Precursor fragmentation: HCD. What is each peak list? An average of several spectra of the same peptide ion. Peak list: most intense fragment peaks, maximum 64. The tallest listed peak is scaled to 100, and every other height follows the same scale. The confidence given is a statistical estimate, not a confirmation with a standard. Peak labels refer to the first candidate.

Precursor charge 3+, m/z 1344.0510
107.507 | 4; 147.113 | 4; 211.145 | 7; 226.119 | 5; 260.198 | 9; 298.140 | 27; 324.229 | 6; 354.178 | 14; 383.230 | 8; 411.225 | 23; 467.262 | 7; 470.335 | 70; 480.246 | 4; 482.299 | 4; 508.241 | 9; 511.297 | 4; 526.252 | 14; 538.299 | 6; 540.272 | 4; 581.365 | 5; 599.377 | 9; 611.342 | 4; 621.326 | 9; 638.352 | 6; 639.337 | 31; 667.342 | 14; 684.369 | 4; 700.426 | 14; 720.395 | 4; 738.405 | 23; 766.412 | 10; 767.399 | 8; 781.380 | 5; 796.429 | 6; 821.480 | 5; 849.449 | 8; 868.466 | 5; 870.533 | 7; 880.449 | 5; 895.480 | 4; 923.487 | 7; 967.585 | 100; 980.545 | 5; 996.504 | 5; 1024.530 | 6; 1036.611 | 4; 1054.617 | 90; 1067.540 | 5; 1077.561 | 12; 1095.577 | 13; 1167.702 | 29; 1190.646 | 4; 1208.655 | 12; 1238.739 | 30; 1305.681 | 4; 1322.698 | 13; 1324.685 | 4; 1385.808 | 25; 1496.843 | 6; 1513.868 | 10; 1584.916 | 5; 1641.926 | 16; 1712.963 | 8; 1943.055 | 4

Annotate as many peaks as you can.
147.113 -> y1, 211.145 -> internal PL, 226.119 -> internal PQ, 260.198 -> y2, 298.140 -> internal PEA, 324.229 -> internal PLL, 354.178 -> internal PQQ, 411.225 -> internal PEAI, 467.262 -> internal PQQL, 470.335 -> y4, 508.241 -> b5-H2O, 526.252 -> b5, 538.299 -> internal PQQLA, 581.365 -> y5-H2O, 599.377 -> y5, 611.342 -> a6, 621.326 -> b6-H2O, 639.337 -> b6, 667.342 -> internal PQQLAE, 700.426 -> y6, 720.395 -> b7-H2O, 738.405 -> b7, 870.533 -> y8, 895.480 -> a10, 923.487 -> b10, 967.585 -> y9, 1024.530 -> b11, 1036.611 -> y10-H2O, 1054.617 -> y10, 1077.561 -> b12-H2O, 1095.577 -> b12, 1167.702 -> y11, 1190.646 -> b13-H2O, 1208.655 -> b13, 1238.739 -> y12, 1305.681 -> b14-NH3, 1322.698 -> b14, 1385.808 -> y13, 1496.843 -> y14-NH3, 1513.868 -> y14, 1584.916 -> y15, 1641.926 -> y16, 1712.963 -> y17, 1943.055 -> y19

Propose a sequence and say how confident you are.
1. EVPEAIVGAGTALNPQQLAEVTEAGAQFAISPGLTEPLLK, high, 99%

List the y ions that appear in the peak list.
y1, y2, y4, y5, y6, y8, y9, y10, y11, y12, y13, y14, y15, y16, y17 and y19.

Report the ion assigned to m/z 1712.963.
mz=1712.963; ion=y17; description=the last 17 residues (AGAQFAISPGLTEPLLK), charge 1+

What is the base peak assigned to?
m/z 967.585: y9, the last 9 residues (PGLTEPLLK), charge 1+.